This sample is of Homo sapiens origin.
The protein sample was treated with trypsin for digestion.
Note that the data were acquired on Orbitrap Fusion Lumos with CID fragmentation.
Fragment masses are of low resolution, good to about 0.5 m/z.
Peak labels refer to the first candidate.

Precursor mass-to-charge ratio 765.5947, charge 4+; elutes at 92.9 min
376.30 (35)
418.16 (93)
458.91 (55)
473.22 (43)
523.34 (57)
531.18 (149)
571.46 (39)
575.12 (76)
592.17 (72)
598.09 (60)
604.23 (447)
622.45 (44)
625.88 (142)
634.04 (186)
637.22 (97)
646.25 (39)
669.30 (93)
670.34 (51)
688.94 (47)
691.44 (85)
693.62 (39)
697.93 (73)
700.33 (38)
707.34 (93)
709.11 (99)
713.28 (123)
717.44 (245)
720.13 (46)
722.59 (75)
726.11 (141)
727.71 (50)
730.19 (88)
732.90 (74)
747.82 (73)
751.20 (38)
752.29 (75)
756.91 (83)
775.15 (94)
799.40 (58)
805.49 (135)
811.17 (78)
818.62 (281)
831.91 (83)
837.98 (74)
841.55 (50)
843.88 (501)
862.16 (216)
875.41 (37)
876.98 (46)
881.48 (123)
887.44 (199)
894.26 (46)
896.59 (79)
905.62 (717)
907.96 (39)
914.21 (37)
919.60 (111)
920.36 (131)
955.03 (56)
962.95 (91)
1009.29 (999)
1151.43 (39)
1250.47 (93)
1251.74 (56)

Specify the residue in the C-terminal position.
Residue: lysine (K).

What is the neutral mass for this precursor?
It comes to 3058.350 Da, via (m/z − 1.00728) × 4.

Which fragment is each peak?
y1 (376.30); b3 (418.16); y6^2+ (458.91); y2 (523.34); b4 (531.18); y14^3+ (604.23); b10^2+ (625.88); y9^2+ (634.04); y15^3+ (637.22); b5 (646.25); y4 (691.44); b13-H3PO4^2+ or y17^3+ (707.34); b12^2+ (713.28); y10^2+ (717.44); y11-H3PO4^2+ (726.11); y11^2+ (775.15); y12^2+ (818.62); y20^3+ (843.88); y13^2+ (862.16); y21^3+ (881.48); y14^2+ (905.62); y15^2+ (955.03); y23^3+ or y16-H3PO4^2+ (962.95); b9 (1151.43); b10 (1250.47)

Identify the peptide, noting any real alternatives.
[Acetyl]-MEDLDQS[Phospho]PLVSSSDS[Phospho]PPRPQPAFK[TMT6plex] - 98%

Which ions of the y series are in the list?
y1, y2, y4, y6, y9, y10, y11, y12, y13, y14, y15, y20 and y21.